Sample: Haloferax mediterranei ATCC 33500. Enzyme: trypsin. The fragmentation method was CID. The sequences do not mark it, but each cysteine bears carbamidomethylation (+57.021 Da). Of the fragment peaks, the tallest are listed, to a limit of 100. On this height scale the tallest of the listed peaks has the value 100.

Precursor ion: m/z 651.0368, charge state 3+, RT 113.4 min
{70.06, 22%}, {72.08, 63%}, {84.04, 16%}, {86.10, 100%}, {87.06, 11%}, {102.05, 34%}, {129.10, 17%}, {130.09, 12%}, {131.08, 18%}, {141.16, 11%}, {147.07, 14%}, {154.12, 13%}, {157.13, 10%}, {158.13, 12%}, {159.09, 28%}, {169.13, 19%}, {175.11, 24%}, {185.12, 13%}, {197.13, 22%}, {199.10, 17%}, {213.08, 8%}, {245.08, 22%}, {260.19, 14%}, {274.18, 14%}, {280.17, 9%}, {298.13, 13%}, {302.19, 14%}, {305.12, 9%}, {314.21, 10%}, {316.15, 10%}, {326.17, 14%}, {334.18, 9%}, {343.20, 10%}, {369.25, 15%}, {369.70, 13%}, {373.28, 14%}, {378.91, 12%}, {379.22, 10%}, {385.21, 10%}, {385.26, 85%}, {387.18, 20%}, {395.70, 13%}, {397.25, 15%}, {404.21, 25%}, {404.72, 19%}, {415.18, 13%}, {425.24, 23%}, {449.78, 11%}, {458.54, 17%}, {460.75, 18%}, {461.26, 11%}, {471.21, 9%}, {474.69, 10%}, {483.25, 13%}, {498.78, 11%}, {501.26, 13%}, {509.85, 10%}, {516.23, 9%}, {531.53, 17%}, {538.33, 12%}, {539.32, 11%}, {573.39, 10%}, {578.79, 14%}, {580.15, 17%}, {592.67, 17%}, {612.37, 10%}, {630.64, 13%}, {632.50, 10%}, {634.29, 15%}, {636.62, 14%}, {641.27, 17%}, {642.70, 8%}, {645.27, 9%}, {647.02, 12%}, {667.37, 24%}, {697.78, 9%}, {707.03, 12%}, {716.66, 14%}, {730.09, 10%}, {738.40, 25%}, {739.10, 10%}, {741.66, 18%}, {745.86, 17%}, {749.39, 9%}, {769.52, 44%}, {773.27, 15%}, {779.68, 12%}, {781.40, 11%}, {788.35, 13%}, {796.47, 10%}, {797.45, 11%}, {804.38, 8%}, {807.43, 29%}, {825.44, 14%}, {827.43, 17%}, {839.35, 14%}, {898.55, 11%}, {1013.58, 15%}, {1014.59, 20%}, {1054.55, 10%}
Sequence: PLDVLEASLDEPVTVLLK
Probability: 0.99
Competing matches: none close
Mods: none | Calculated monoisotopic mass: 1950.0925 Da | Backbone bonds with an ion: 12 of 17 | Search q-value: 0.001 | Taxon: Haloferax mediterranei | Neutral mass: 1950.089 Da
Assigned peaks:
86.10 → L/I immonium
385.26 → y7++
72.08 → V immonium
769.52 → y7
102.05 → E immonium
807.43 → b8-H2O
738.40 → b7
667.37 → b6
425.24 → b4
70.06 → P immonium
129.10 → y1-H2O
84.04 → E-H2O immonium
1013.58 → y9
397.25 → a4
825.44 → b8
260.19 → y2
373.28 → y3
326.17 → b3
130.09 → y1-NH3
538.33 → b5
498.78 → y9-NH3++
449.78 → y8++
898.55 → y8
573.39 → y5